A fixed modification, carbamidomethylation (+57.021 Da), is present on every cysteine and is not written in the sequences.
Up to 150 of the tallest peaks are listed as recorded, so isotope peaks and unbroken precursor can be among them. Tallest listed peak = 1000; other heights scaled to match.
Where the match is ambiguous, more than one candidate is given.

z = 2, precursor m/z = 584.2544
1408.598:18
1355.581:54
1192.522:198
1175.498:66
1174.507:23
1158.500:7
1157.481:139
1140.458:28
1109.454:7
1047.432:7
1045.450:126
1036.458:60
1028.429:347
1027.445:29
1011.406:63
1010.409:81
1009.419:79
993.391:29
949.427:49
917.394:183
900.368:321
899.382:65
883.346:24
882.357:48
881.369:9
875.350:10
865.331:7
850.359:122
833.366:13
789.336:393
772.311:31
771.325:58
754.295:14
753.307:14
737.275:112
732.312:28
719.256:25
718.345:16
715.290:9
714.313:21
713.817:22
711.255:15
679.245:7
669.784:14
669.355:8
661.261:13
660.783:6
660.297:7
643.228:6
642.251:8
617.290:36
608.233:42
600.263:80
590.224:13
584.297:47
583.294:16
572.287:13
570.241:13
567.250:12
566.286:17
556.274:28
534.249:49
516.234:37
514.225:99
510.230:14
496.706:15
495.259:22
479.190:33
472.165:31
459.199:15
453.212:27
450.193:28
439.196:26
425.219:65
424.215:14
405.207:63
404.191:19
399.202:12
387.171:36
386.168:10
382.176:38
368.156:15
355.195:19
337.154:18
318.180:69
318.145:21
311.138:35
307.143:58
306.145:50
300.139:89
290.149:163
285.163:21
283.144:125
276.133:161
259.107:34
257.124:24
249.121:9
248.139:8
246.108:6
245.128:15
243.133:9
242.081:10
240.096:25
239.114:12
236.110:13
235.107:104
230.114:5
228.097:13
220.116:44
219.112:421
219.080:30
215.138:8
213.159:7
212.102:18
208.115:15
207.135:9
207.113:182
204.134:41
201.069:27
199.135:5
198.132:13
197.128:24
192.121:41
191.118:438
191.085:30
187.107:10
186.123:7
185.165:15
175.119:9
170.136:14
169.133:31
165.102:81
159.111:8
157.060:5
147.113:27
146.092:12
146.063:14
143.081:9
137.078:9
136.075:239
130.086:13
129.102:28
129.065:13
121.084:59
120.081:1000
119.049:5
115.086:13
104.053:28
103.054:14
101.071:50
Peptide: MSVIEEGDCK
Estimated confidence: highly likely
Other contenders: none found
Formula: C46H78N12O19S2
Calculated mass: 1166.4948 Da
Precursor mass error: -0.4 ppm
Measured neutral mass: 1166.494 Da
Interpreted peaks:
y1 147.113
y2 307.143
y4 479.190
y5 608.233
y6 737.275
y7 850.359
y8 949.427
y9 1036.458
b2 219.080
b3 318.145
y1-H2O 129.102
y1-NH3 130.086
y5-H2O 590.224
b2-H2O 201.069
b3-H2O 300.139
a2 191.085
a3 290.149
imm(M) 104.053

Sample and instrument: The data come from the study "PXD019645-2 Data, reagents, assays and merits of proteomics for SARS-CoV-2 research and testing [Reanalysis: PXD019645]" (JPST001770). The peptides come from proteins digested with trypsin. These spectra were measured on Orbitrap Fusion Lumos.